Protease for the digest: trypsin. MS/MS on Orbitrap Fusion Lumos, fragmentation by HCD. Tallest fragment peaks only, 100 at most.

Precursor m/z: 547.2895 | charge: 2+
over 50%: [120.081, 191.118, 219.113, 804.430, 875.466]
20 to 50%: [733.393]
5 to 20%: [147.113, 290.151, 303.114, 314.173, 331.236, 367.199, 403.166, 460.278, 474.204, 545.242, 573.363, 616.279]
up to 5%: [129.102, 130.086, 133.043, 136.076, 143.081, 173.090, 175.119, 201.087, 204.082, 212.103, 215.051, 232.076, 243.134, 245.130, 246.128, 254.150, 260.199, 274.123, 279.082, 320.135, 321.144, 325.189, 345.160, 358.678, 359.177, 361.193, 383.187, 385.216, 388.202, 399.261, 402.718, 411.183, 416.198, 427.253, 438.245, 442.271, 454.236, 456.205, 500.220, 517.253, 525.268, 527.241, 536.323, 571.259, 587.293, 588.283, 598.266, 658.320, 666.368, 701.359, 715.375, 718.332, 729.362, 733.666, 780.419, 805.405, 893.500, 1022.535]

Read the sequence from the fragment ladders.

The precursor m/z of 547.2895 at charge 2+ translates to a neutral mass of 1092.564 Da.

y ions in order from the C-terminus, measured from water plus a proton (19.018):
y1 147.113: +128.095 = K
y2 260.199: +113.086 = L/I
y3 331.236: +71.037 = A
y4 460.278: +129.042 = E
y5 573.363: +113.085 = L/I
y6 733.393: +160.030 = C(+57.02)
y7 804.430: +71.037 = A
y8 875.466: +71.036 = A
y9 1022.535: +147.069 = F
Subtract the last y ion from the whole peptide (MH+): 71.04 = A

Start at 1.007 (a proton) and follow the b series from the N-terminus:
b2 219.113: +218.106 = a gap consistent with A + F
b3 290.151: +71.038 = A

Matched peptide: AFAAC[+57.0215]LEAIK. Calculated mass: 1092.564 Da. Telling L from I takes more than these masses.

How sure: confident
Matched peaks: y1 = 147.113; y2 = 260.199; y3 = 331.236; y4 = 460.278; y5 = 573.363; y6 = 733.393; y6++ = 367.199; y7 = 804.430; y7++ = 402.718; y8 = 875.466; y9 = 1022.535; b2 = 219.113; b3 = 290.151; y1-H2O = 129.102; y1-NH3 = 130.086; y4-H2O = 442.271; a2 = 191.118; internal AA = 143.081; internal EA = 201.087; internal AC[+57.0215]-CO = 204.082; internal AC[+57.0215] = 232.076; internal LE = 243.134; internal C[+57.0215]L-CO = 246.128; internal C[+57.0215]L = 274.123; internal AAC[+57.0215] = 303.114; internal LEA = 314.173; internal AC[+57.0215]L = 345.160; internal C[+57.0215]LE = 403.166; internal AAC[+57.0215]L = 416.198; internal LEAI = 427.253; internal AC[+57.0215]LE = 474.204; imm. F = 120.081; imm. C(cam) = 133.043